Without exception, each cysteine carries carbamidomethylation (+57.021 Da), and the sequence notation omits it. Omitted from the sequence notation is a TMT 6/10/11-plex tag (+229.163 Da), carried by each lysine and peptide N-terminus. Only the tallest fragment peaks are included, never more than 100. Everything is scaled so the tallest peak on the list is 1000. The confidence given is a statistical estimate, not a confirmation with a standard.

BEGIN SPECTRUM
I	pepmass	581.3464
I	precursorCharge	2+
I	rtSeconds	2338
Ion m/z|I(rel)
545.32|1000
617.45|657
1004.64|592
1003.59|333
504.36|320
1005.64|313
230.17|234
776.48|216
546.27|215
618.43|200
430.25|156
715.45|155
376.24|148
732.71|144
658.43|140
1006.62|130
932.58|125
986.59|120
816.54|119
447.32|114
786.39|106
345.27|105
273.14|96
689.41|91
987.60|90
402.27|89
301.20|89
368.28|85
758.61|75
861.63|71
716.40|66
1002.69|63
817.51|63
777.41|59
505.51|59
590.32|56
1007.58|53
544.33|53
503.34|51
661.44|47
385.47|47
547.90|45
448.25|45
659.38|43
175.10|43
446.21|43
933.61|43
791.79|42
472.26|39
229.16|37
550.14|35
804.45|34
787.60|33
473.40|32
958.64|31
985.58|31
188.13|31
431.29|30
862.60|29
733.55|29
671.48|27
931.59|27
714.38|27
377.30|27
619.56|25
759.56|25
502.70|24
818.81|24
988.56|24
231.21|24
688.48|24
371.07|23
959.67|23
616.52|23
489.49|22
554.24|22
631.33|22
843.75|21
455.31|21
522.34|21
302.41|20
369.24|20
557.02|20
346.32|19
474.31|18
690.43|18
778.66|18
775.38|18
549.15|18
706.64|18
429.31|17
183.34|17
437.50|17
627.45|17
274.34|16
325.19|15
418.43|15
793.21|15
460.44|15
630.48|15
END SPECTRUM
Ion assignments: 376.24 [y1 +K]; 447.32 [y2 +A]; 504.36 [y3 +G]; 617.45 [y4 +I]; 301.20 [b1 +A]; 430.25 [b2 +E]; 545.32 [b3 +D]; 658.43 [b4 +I]; 715.45 [b5 +G]; 786.39 [b6 +A]; 714.38 [y5-H2O]; 273.14 [a1]; 402.27 [a2]; 377.30 [y1 13C]; 448.25 [y2 13C]; 505.51 [y3 13C]; 546.27 [b3 13C]; 618.43 [y4 13C]; 659.38 [b4 13C]; 716.40 [b5 13C]
Best match: AEDIGAK
Assignment confidence: 99%
Elemental formula: C45[13C]8H90N10[15N]2O16 | Calculated monoisotopic mass: 1160.6807 Da | Intensity explained: 44% | From protein: Ankyrin repeat domain-containing protein (PECAL_3P12920, A0A8J2WJP0) | Residues: 207-213 | Neutral mass: 1160.678 Da

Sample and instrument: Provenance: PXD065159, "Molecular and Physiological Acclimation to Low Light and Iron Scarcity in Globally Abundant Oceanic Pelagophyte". Species: Pelagomonas calceolata. Experimental condition: strain: CCMP1756; material: cells; medium: Aquil synthetic seawater; mixed conditions: iron replete, deplete and resupply at high and low light, day and night, plus pooled reference; fraction: 4. The enzyme used for digestion was trypsin. Peptides were fragmented with CID and the spectra were recorded on LTQ Orbitrap Velos. Fragment m/z values are accurate only to about 0.5.